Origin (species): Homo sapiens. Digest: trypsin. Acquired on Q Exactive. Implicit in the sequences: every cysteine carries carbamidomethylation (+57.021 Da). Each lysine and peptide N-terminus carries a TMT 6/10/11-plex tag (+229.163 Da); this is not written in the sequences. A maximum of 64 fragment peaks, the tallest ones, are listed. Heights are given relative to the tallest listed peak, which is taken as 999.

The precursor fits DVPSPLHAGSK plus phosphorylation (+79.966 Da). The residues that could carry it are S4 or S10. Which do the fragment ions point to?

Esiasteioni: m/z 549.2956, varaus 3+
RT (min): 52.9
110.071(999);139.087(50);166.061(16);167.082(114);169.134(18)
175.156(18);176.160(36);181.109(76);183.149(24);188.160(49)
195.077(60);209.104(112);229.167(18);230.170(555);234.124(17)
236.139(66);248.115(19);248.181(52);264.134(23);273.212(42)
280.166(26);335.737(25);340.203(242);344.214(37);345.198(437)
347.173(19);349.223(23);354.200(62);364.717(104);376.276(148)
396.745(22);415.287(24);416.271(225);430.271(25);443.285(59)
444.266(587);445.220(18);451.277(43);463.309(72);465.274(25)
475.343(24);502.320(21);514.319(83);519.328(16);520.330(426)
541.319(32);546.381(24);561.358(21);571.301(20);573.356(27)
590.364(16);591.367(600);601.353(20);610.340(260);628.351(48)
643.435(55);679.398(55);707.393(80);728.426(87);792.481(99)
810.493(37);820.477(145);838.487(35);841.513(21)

Localized to S4: DVPS[+79.9663]PLHAGSK. S4 fits y5 2+ at 364.717, y3 at 520.330 and y4 at 591.367; the alternative, S10, fails to.

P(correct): 0.99
Assignments: [(376.276, "y1"), (463.309, "y2"), (520.330, "y3"), (591.367, "y4"), (728.426, "y5"), (364.717, "y5 2+"), (841.513, "y6"), (345.198, "b1"), (444.266, "b2"), (541.319, "b3"), (502.320, "y3-H2O"), (573.356, "y4-H2O"), (610.340, "b4-H3PO4"), (707.393, "b5-H3PO4"), (820.477, "b6-H3PO4"), (416.271, "a2"), (181.109, "int. HA-CO"), (209.104, "int. HA"), (110.071, "H immonium"), (230.170, "intact tag")]